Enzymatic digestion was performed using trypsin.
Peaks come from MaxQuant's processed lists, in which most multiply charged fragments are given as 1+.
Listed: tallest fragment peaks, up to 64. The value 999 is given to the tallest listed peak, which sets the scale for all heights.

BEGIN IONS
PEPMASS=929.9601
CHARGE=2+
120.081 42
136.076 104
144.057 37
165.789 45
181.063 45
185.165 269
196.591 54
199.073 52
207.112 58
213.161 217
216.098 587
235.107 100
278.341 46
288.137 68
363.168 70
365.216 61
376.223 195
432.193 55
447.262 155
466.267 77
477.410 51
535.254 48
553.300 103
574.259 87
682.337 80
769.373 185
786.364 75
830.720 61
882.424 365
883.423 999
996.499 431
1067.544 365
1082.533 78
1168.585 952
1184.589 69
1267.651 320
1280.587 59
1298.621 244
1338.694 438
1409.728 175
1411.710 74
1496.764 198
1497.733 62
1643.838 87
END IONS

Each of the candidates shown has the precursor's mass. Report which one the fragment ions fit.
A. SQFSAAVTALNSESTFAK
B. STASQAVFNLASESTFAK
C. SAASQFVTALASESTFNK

SQFSAAVTALNSESTFAK, option A.

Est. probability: 0.99
Ions assigned: 365.216 [y3 +FAK], 466.267 [y4 +T], 553.300 [y5 +S], 682.337 [y6 +E], 769.373 [y7 +S], 883.423 [y8 +N], 996.499 [y9 +L], 1067.544 [y10 +A], 1168.585 [y11 +T], 1267.651 [y12 +V], 1338.694 [y13 +A], 1409.728 [y14 +A], 1496.764 [y15 +S], 1643.838 [y16 +F], 216.098 [b2 +SQ], 363.168 [b3 +F], 199.073 [b2-NH3], 432.193 [b4-H2O], 574.259 [b6-H2O], 207.112 [internal FS-CO], 235.107 [internal FS], 120.081 [Imm-F]